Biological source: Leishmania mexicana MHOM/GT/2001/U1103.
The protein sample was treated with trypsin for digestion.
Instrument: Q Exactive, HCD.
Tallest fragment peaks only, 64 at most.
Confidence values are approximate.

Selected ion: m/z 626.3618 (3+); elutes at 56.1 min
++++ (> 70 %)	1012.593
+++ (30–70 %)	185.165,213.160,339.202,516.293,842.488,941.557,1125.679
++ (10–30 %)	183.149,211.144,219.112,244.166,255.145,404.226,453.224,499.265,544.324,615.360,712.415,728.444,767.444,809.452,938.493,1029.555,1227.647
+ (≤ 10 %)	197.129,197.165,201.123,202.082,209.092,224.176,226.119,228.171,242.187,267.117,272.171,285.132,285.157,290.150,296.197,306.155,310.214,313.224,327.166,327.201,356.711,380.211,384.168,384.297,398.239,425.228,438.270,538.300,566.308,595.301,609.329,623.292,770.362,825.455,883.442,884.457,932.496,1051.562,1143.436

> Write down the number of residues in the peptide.
The peptide has 17 residues.

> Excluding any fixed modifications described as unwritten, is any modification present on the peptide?
No, none to report.

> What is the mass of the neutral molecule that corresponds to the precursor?
1876.064 Da, the result of (m/z minus 1.00728) times 3.

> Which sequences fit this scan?
VIVPIQPTPGYPAHFIK
Probability: 0.99

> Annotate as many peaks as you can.
185.17 [a2], 213.16 [b2], 242.19 [y2-18], 306.16 [internal-PAH], 310.21 [internal-IVP], 327.17 [internal-QPT], 339.20 [internal-PIQ], 356.71 [y6^2+], 438.27 [internal-VPIQ], 453.22 [internal-PAHF], 544.32 [y4], 566.31 [internal-PAHFI], 615.36 [y5], 623.29 [internal-PGYPAH], 712.42 [y6], 809.45 [b15^2+], 932.50 [y8], 1029.56 [y9], 1227.65 [y11]

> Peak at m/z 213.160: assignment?
m/z 213.160 is identified as b2, representing the first 2 residues (VI), charge 1+.

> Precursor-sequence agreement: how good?
We calculate m/z 626.3610, so the error is +1.3 ppm.

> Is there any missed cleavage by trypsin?
None.

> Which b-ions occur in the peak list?
b2 and b15.